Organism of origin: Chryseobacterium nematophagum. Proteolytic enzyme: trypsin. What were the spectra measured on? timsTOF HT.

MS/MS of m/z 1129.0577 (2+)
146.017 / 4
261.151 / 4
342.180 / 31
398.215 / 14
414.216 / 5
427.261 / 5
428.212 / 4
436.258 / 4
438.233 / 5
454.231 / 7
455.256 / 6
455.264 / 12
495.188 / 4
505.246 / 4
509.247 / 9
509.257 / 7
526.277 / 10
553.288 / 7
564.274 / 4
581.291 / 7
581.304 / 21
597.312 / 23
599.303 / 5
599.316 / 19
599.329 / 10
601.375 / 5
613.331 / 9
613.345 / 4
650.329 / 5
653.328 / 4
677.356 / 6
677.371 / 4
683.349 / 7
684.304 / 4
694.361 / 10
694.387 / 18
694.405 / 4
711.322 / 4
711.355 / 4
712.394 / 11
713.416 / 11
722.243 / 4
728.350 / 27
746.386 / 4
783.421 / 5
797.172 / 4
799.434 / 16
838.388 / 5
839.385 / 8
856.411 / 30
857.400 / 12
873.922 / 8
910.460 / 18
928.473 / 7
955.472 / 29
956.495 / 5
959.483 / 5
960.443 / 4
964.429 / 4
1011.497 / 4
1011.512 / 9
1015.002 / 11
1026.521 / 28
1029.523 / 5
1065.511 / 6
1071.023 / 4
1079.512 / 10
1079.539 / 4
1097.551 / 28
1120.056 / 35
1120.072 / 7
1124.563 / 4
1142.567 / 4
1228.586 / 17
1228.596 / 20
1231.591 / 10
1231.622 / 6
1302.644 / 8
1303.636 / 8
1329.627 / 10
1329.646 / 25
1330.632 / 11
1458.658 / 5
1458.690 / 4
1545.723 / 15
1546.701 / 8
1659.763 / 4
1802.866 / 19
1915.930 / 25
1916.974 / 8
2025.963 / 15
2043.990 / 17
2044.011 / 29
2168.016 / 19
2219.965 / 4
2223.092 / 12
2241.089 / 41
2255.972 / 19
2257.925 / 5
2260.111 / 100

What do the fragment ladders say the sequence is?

The precursor sits at m/z 1129.0577 with charge 2+, so the neutral mass is 2256.101 Da.

y series (read from the C-terminus; start 19.018, water plus a proton):
y2 261.151: +242.133 = tentatively E + L/I, or K + N, order unknown
y3 398.215: +137.064 = H
y4 526.277: +128.062 = Q
y5 597.312: +71.035 = A
y6 728.350: +131.038 = M
y7 856.411: +128.061 = Q
y8 955.472: +99.061 = V
y9 1026.521: +71.049 = A
y10 1097.551: +71.030 = A
y11 1228.596: +131.045 = M
y12 1329.646: +101.050 = T
y13 1458.690: +129.044 = E
y14 1545.723: +87.033 = S
y? 1802.866: +257.143 = tentatively E + K, or R + T, order unknown
y? 1915.930: +113.064 = L/I
y? 2043.990: +128.060 = Q
Between the last y ion and the whole peptide (MH+): 213.12 = tentatively G + R, or N + V, order unknown

b ladder, starting at 1.007 for a proton, read from the N-terminus:
b? 342.180: +341.173 = residues left unassigned
b? 455.264: +113.084 = L/I
b? 599.316: +144.052 = tentatively G + S, order unknown
b? 712.394: +113.078 = L/I
b? 799.434: +87.040 = S
b? 928.473: +129.039 = E
b? 1029.523: +101.050 = T
b? 1231.591: +202.068 = tentatively A + M, or D + S, order unknown
b? 1302.644: +71.053 = A

These steps get as far as [213.12 Da]QL[144.052 Da]LSETMAAVQMAQH[242.133 Da], leaving the gaps open. L stands for leucine or isoleucine, which have the same mass.

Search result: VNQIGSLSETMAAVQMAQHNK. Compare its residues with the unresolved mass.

Gap 213.12 -> VN (213.111)
Gap 144.052 -> GS (144.053)
Gap 242.133 -> NK (242.138)
Its calculated mass is 2256.099 Da, and the precursor gives 2256.101.

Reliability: 0.99
Assignments:
mz,ion
1120.056,prec-H2O++
342.180,b3+
856.411,y7+
955.472,y8+
1097.551,y10+
1026.521,y9+
728.350,y6+
1915.930,y18+
1329.646,y12+
597.312,y5+
581.304,b6-H2O+
1228.596,y11+
599.316,b6+
1802.866,y17+
910.460,b9-H2O+
694.387,b7-H2O+
2043.990,y19+
799.434,b8+
1545.723,y14+
2025.963,y19-H2O+
398.215,y3+
455.264,b4+
712.394,b7+
526.277,y4+
1079.512,y20++
1231.591,b12+
509.247,y4-NH3+
1011.512,b10-H2O+
1303.636,b13+ M+1
839.385,y7-NH3+
1302.644,b13+
928.473,b9+
438.233,b4-NH3+
1029.523,b10+
1142.567,b11-H2O+
261.151,y2+
711.322,y6-NH3+
1071.023,y20-NH3++
1458.690,y13+